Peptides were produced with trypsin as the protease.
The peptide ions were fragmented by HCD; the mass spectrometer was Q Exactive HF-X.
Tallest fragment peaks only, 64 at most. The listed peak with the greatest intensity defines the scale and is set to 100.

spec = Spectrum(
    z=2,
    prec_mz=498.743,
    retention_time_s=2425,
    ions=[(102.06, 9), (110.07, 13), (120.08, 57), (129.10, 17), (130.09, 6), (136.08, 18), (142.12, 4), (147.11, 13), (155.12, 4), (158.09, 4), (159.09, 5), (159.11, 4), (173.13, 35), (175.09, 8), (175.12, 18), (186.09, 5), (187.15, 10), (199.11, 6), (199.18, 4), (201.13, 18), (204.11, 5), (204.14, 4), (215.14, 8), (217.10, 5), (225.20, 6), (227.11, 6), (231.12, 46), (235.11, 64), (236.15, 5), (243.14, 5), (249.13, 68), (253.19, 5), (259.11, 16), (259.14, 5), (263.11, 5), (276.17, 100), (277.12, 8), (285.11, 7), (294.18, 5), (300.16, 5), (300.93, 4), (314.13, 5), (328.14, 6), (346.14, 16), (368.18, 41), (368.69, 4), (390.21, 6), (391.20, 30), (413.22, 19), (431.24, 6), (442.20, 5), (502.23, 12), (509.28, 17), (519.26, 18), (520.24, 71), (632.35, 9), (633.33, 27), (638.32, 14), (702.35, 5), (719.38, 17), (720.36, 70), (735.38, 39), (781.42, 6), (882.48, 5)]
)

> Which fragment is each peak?
y1	175.12
y2	276.17
y3	391.20
y4	520.24
y5	633.33
y6	720.36
b2	277.12
y1-NH3	158.09
y2-NH3	259.14
y4-H2O	502.23
y6-H2O	702.35
b2-H2O	259.11
b3-H2O	346.14
a1	102.06
a2	249.13
internal SL-CO	173.13
internal SL	201.13
internal LE-CO	215.14
internal FS-H2O	217.10
internal FS	235.11
internal LE	243.14
F immonium	120.08

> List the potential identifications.
#1 EFSLEN[+0.9840]TR: high, 99%

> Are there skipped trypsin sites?
No site was missed.